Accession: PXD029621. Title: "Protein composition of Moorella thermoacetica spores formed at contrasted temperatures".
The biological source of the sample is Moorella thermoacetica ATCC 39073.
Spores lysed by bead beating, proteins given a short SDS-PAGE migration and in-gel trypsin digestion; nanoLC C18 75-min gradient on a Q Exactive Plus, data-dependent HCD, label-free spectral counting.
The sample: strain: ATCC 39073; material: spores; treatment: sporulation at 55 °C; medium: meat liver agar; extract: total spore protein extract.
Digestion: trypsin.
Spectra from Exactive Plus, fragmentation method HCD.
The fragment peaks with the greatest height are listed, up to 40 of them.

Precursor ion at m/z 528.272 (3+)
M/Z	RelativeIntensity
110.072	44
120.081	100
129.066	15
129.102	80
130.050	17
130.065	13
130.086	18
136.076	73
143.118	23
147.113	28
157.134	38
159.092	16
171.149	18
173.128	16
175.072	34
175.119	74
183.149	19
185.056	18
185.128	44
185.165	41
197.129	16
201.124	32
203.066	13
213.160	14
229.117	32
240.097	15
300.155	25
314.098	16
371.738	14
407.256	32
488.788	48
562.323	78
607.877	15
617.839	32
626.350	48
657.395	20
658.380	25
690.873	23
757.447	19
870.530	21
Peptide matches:
#1 DSEQFYAIAGGLRR	secure, 99%
Modified residues: none
Calculated mass: 1581.7900 Da
Backbone bonds with an ion: 7 of 13
Precursor neutral mass: 1581.794 Da
Stretches of unproven order: D1-S2, I8-R13
Fragment annotation: immonium F (120.081), internal-AG (129.066), immonium Y (136.076), internal-AI-CO (157.134), a2 (175.072), y1 (175.119), b2-H2O (185.056), internal-AI (185.128), b2 (203.066), b3-H2O (314.098), y7(2+) (371.738), y8(2+) (407.256), y9(2+) (488.788), y10(2+) (562.323), y11-NH3(2+) (617.839), y11(2+) (626.350), y12(2+) (690.873)